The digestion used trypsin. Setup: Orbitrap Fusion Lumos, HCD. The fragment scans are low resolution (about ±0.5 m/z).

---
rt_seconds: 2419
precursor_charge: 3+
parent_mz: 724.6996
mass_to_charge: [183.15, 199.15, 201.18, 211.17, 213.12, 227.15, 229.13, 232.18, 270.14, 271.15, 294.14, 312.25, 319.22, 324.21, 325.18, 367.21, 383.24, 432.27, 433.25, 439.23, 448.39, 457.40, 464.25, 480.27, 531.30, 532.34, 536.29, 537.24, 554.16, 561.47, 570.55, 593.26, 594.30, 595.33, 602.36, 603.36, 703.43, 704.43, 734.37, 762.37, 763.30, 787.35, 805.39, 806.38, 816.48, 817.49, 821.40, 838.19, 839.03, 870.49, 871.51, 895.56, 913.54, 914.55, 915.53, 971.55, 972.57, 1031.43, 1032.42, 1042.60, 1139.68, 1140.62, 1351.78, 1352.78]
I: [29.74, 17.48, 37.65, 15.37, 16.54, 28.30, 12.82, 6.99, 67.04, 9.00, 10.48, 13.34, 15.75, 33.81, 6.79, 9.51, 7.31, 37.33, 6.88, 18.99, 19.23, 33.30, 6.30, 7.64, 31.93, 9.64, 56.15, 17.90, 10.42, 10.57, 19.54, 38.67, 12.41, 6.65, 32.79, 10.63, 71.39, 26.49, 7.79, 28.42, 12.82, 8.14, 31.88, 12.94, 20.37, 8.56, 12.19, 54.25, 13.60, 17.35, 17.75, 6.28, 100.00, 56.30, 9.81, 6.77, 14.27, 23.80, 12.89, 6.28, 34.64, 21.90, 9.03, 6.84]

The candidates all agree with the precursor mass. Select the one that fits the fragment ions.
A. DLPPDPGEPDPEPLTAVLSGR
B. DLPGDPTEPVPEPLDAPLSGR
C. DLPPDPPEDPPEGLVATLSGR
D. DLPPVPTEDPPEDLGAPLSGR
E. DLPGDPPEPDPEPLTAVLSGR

E, that is, DLPGDPPEPDPEPLTAVLSGR. How many b and y ions does each candidate match? 17 for A, 9 for B, 8 for C, 5 for D and 20 for E.

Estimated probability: 99%
Annotation: y2 at 232.18; y3 at 319.22; y4 at 432.27; y5 at 531.30; y6 at 602.36; y7 at 703.43; y8 at 816.48; y9 at 913.54; y9++ at 457.40; y10 at 1042.60; y11 at 1139.68; y11++ at 570.55; y13 at 1351.78; y16++ at 838.19; y19++ at 972.57; b2 at 229.13; b4 at 383.24; b8 at 821.40; y11-H2O++ at 561.47; b2-H2O at 211.17; b5-H2O at 480.27; a2 at 201.18; y4 isotope at 433.25; y5 isotope at 532.34; y6 isotope at 603.36; y7 isotope at 704.43; y8 isotope at 817.49; y9 isotope at 914.55; y11 isotope at 1140.62; y13 isotope at 1352.78